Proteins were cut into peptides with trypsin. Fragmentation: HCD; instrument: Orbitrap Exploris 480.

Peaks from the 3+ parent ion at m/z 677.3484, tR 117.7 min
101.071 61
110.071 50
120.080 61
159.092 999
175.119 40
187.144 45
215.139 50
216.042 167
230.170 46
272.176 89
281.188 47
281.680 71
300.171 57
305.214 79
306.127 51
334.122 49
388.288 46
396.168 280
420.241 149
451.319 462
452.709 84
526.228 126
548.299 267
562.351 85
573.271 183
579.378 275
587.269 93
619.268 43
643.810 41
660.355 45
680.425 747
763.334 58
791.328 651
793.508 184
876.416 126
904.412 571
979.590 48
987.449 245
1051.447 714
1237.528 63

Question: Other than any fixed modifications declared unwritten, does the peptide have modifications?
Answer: Yes, this peptide has a TMTpro tag on the N-terminus, phosphorylation on Y3, oxidation on M5 and a TMTpro tag on K10.

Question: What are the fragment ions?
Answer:
ion	m/z
y1 +K(+304.21)	451.32
y2 +Q	579.38
y3 +T	680.43
y4 +L	793.51
y5 +W	979.59
b1 +(+304.21)-D	420.24
b2 +Q	548.30
b3 +Y(+79.97)	791.33
b4 +L	904.41
b5 +M(+15.99)	1051.45
b6 +W	1237.53
y2-NH3	562.35
y2-NH3(2+)	281.68
b5-CH4SO	987.45
a3	763.33
a4	876.42
internal-LT-CO	187.14
internal-LT	215.14
internal-WL-CO	272.18
internal-WL	300.17
internal-M(+15.99)W-CO	306.13
internal-M(+15.99)W	334.12
imm Q	101.07
imm W	159.09
imm Y(ph)	216.04
tag ion	305.21

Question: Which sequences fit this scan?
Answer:
1) (+304.21)-DQY(+79.97)LM(+15.99)WLTQK(+304.21), almost certain, 99%

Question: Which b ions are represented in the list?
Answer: b1, b2, b3, b4, b5 and b6.

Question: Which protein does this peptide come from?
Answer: Phosphatidylinositol 3-kinase regulatory subunit alpha (PIK3R1, P27986), residues 578 to 587.

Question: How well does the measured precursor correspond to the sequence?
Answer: That is an error of -0.4 ppm, since the calculated m/z is 677.3486.

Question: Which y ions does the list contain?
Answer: y1, y2, y3, y4 and y5.